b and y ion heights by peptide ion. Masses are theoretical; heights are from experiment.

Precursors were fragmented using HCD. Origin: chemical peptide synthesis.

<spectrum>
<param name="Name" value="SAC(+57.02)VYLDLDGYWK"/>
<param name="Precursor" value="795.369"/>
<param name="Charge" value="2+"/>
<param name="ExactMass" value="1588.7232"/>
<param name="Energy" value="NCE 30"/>
<moz>1271.631 1172.562 1009.499 896.415 781.388 668.304 581.239 553.277 496.255 418.175 333.192 319.107 159.076 147.113</moz>
<height>721 999 483 430 214 210 78 319 36 146 187 605 79 229</height>
<ann>"y(10)" "y(9)" "y(8)" "y(7)" "y(6)" "y(5)" "b(5)" "y(4)" "y(3)" "b(4)" "y(2)" "b(3)" "b(2)" "y(1)"</ann>
</spectrum>

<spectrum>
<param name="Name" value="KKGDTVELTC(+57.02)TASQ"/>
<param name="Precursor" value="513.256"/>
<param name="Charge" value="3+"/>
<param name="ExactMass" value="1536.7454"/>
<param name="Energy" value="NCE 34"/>
<moz>972.536 871.488 780.356 758.404 696.345 652.829 629.362 617.311 566.787 530.293 486.772 436.248 429.246 406.193 379.706 315.184 305.146 257.197 234.108 147.076 129.102</moz>
<height>33 56 16 118 58 41 96 66 39 70 79 56 30 17 52 37 21 39 462 999 534</height>
<ann>"b(9)" "b(8)" "y(7)" "b(7)" "b(13)²⁺" "b(12)²⁺" "b(6)" "b(11)²⁺" "b(10)²⁺" "b(5)" "b(9)²⁺" "b(8)²⁺" "b(4)" "y(4)" "b(7)²⁺" "b(6)²⁺" "y(3)" "b(2)" "y(2)" "y(1)" "b(2)²⁺"</ann>
</spectrum>

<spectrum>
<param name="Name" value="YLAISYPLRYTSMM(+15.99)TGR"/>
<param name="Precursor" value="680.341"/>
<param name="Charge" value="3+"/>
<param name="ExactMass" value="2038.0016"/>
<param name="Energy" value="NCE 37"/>
<moz>962.407 938.476 881.934 846.416 799.344 789.874 746.358 698.296 664.826 616.300 480.223 348.192 333.188 277.155 232.140 175.119</moz>
<height>36 32 280 112 22 214 35 18 92 14 15 326 80 999 122 162</height>
<ann>"y(8)" "y(16)²⁺" "y(15)²⁺" "y(14)²⁺" "y(7)" "y(13)²⁺" "y(12)²⁺" "y(6)" "y(11)²⁺" "y(10)²⁺" "y(4)" "b(3)" "y(3)" "b(2)" "y(2)" "y(1)"</ann>
</spectrum>

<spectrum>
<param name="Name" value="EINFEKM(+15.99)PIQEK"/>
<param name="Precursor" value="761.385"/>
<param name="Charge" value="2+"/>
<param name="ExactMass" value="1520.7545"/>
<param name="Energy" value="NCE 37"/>
<moz>1279.635 1165.592 1118.555 1018.524 908.418 889.481 761.386 761.383 640.321 633.288 614.351 583.300 517.298 509.766 504.245 445.244 404.214 357.177 276.155 243.134 147.113</moz>
<height>26 57 11 64 68 101 255 255 38 71 999 29 91 17 95 42 285 348 193 309 262</height>
<ann>"y(10)" "y(9)" "b(9)" "y(8)" "b(7)" "y(7)" "y(6)" "b(6)" "y(10)²⁺" "b(5)" "y(5)" "y(9)²⁺" "y(4)" "y(8)²⁺" "b(4)" "y(7)²⁺" "y(3)" "b(3)" "y(2)" "b(2)" "y(1)"</ann>
</spectrum>

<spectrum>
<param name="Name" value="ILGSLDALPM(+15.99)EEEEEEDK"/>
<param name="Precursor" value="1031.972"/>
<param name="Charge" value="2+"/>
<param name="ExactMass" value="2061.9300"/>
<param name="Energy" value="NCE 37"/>
<moz>1280.484 1036.395 907.353 778.310 649.268 520.225 391.182 371.229 284.197 262.140 227.175 147.113</moz>
<height>642 261 292 613 527 508 219 236 486 409 999 266</height>
<ann>"y(10)" "y(8)" "y(7)" "y(6)" "y(5)" "y(4)" "y(3)" "b(4)" "b(3)" "y(2)" "b(2)" "y(1)"</ann>
</spectrum>